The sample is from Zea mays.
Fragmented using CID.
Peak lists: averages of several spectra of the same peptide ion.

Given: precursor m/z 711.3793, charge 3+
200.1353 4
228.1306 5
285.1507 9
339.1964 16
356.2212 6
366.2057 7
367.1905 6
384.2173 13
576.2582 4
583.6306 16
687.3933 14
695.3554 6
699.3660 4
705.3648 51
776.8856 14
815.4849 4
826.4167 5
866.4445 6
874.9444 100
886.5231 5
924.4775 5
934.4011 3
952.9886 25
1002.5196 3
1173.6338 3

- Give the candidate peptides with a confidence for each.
  #1 QVGVPVYSEGTEAKPTQITK (confident, 99%)

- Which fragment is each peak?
  687.39	y6
815.48	y7
886.52	y8
1173.63	y11
695.36	y13^2
776.89	y14^2
826.42	y15^2
874.94	y16^2
924.48	y17^2
952.99	y18^2
1002.52	y19^2
228.13	b2
285.15	b3
384.22	b4
366.21	b4-H2O
367.19	b4-NH3
200.14	a2
356.22	a4
705.36	p-H2O^3
576.26	internal-PVYSE

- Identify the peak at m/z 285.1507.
  Assignment for m/z 285.1507: b3, i.e. the first 3 residues (QVG), charge 1+.

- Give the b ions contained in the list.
  b2, b3 and b4.